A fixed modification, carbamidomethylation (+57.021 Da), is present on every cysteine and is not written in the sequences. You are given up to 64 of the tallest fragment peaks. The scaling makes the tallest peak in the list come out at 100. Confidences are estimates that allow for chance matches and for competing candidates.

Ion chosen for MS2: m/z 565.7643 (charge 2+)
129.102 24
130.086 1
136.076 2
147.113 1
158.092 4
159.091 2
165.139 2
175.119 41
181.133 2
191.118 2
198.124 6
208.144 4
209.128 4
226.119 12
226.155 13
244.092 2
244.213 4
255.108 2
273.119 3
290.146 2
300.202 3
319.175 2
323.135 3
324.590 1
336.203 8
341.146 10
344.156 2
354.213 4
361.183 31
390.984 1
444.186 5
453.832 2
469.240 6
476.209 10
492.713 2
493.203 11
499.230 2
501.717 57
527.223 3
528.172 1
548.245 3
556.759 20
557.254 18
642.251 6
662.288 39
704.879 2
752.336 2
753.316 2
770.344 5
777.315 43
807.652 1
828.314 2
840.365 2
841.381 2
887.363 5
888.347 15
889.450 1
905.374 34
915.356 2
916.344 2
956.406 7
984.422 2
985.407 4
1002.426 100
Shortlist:
  KPQDWDADR	0.99
PTMs: none; Calculated mass: 1129.5152 Da; Error: -1.1 ppm; Residues whose order the peaks leave open: none
Fragment assignments: 158.092 y1-NH3, 159.091 imm(W), 175.119 y1, 208.144 b2-H2O, 209.128 b2-NH3, 226.119 b4-H2O++, 226.155 b2, 244.092 internal QD, 273.119 y2-NH3, 290.146 y2, 323.135 y5-NH3++, 336.203 b3-H2O, 341.146 internal PQD, 344.156 y3-NH3, 354.213 b3, 361.183 y3, 444.186 y7-H2O++, 469.240 b4, 476.209 y4, 492.713 y8-H2O++, 493.203 y8-NH3++, 501.717 y8++, 527.223 internal PQDW, 556.759 p-H2O++, 557.254 p-NH3++, 642.251 internal PQDWD, 662.288 y5, 752.336 b6-H2O, 753.316 b6-NH3, 770.344 b6, 777.315 y6, 841.381 b7, 887.363 y7-H2O, 888.347 y7-NH3, 905.374 y7, 956.406 b8, 984.422 y8-H2O, 985.407 y8-NH3, 1002.426 y8

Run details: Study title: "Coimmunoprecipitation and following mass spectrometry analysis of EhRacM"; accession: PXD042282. Sample species: Entamoeba histolytica HM-1:IMSS. Experimental condition: strain: HM-1:IMSS; material: trophozoites; genotype: HA-EhRacM overexpression; treatment: DSP crosslinking; medium: BIS medium; extract: anti-HA co-immunoprecipitation eluate. Enzyme used for proteolysis: trypsin. The mass spectrometer was Orbitrap Fusion Lumos.